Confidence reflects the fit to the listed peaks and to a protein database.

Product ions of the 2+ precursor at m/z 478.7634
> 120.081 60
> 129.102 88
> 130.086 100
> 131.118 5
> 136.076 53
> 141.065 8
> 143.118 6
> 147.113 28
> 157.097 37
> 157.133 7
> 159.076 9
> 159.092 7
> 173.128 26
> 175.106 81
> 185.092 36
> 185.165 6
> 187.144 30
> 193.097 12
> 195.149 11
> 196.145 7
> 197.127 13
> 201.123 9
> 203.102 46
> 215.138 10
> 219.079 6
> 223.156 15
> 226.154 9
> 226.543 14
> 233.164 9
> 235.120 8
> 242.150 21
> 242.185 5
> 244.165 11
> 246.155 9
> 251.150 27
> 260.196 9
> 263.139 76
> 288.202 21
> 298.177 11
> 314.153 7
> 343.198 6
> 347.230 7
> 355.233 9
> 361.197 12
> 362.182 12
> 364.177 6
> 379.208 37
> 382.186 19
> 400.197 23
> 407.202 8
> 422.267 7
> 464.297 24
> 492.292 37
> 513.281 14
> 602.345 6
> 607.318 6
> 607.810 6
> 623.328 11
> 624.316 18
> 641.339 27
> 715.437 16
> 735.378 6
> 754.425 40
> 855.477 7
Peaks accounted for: 263.139 is y2 +PF | 400.197 is y3 +H | 513.281 is y4 +L | 641.339 is y5 +Q | 754.425 is y6 +L | 855.477 is y7 +T | 203.102 is b2 +TT | 382.186 is y3-H2O | 624.316 is y5-NH3 | 185.092 is b2-H2O | 298.177 is b3-H2O | 175.106 is a2 | 343.198 is internal TLQ | 355.233 is internal LQL | 379.208 is internal QLH | 492.292 is internal LQLH | 120.081 is imm(F)
Peptide matches:
1) TTLQLHPF | 99%
PTMs: none | Calculated monoisotopic mass: 955.5127 Da | Backbone bonds with an ion: 6 of 7 | Protein match: Glutamine amidotransferase (Ferpe_0581, H9UB19) | Residues: 89-96 | Neutral mass: 955.512 Da | Cleavage: one end was not made by the enzyme

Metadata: Organism: Fervidobacterium pennivorans DSM 9078. Proteins were extracted by bead-beating, briefly run into SDS-PAGE as a single band, alkylated and digested with trypsin. Peptides were analysed on an Orbitrap Exploris 480 in data-dependent mode and quantified by spectral counting. Conditions of this sample: strain: DSM 9078; genome: CP003260. Digest: trypsin. Instrument for these spectra: Orbitrap Exploris 480.